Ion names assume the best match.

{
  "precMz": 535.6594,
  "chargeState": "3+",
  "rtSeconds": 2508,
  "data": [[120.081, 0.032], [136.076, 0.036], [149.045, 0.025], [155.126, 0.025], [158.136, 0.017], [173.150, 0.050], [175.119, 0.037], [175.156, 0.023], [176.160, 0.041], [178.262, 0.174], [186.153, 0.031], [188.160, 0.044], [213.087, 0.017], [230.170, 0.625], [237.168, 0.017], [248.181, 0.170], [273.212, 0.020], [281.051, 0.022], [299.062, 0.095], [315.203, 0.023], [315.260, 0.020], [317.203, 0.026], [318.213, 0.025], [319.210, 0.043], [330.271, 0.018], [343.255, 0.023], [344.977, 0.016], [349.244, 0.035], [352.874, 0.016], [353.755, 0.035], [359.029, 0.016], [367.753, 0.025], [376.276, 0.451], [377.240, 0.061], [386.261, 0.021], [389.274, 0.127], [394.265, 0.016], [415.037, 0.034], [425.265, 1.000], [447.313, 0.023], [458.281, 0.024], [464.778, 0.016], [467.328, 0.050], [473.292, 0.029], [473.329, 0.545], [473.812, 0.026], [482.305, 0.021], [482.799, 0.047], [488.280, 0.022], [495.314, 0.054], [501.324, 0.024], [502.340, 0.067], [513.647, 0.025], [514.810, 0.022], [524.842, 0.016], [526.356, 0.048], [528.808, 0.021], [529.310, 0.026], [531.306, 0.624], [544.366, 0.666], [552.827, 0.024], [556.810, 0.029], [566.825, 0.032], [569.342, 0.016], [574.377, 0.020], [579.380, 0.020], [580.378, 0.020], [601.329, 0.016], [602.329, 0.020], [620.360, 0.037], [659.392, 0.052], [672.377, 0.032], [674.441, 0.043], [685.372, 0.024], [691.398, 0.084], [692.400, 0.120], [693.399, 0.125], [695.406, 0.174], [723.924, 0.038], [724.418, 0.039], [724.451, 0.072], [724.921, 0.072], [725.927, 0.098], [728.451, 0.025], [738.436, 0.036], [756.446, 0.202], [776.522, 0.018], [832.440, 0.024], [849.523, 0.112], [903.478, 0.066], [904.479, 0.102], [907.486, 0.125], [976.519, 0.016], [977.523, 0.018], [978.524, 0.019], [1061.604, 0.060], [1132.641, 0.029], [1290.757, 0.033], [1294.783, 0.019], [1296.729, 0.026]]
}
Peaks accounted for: {"imm. F": 120.08, "int DP": 213.09, "tag ion": 230.17, "y2++": 237.17, "a1": 349.24, "b2++": 367.75, "y1": 376.28, "b1": 377.24, "b3++": 425.27, "int K[TMT6plex]D": 473.29, "y2": 473.33, "y3-H2O": 526.36, "b5++": 531.31, "y3": 544.37, "b6++": 566.83, "y4": 659.39, "int K[TMT6plex]DPN[Deamidated]": 685.37, "y5": 756.45, "b3": 849.52, "b5": 1061.60, "b6": 1132.64}
Potential peptides: {"[TMT6plex]-FK[TMT6plex]DPN[Deamidated]APK[TMT6plex]": 0.99}
Theoretical neutral mass: 1603.9542 Da
Bonds covered: 7 of 7
Precursor neutral mass: 1603.956 Da
Residues the ladder does not order: none

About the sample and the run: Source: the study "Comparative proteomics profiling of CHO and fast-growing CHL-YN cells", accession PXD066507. Biological source: Cricetulus griseus. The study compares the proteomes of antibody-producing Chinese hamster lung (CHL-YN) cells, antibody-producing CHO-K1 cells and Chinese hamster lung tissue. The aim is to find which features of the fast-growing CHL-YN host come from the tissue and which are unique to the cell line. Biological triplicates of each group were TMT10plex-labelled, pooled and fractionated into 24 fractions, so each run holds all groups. Conditions of this sample: tmt channels: CHO-K1-IgG cells, CHL-YN-IgG cells, lung tissue (triplicates); fraction: 12. Digestion enzyme: trypsin. Instrument and fragmentation method: Orbitrap Fusion Lumos, HCD.